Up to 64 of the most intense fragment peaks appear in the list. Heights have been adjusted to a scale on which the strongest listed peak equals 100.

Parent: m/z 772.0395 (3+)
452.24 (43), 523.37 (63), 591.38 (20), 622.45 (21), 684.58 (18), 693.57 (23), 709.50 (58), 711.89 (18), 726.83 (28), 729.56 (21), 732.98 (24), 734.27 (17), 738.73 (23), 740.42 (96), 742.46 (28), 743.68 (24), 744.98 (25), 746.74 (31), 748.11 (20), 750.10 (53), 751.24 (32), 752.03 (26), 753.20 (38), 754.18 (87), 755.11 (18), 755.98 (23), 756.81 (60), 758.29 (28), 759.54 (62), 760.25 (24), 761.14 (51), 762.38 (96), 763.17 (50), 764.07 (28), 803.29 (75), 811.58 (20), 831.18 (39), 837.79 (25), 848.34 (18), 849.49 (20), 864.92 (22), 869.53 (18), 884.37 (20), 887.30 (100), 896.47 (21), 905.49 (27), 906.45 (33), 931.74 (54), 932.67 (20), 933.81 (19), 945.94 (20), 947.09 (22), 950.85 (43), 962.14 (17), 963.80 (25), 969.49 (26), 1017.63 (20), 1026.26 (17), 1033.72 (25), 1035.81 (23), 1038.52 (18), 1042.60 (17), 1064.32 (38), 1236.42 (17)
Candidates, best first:
1. VMLDAYDADEIQQLSVAYNR (0.90)
Mods: none | Elemental formula: C100H156N26O35S | Precursor error: +0.8 ppm | Bonds covered: 9 of 19 | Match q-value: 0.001
Labelled peaks:
| m/z | ion |
|---|---|
| 754.18 | y13(2+) |
| 803.29 | b14(2+) |
| 523.37 | y4 |
| 709.50 | y6 |
| 452.24 | y3 |
| 950.85 | y8 |
| 746.74 | b13(2+) |
| 693.57 | b6 |
| 622.45 | y5 |
| 896.47 | b16(2+) |
| 811.58 | y14(2+) |
| 1042.60 | y18(2+) |

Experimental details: Organisms in this study: Bathymodiolus thermophilus and Bathymodiolus azoricus. The sample: material: gill tissue. Enzyme used for proteolysis: trypsin. Fragment tolerance: 0.5 m/z.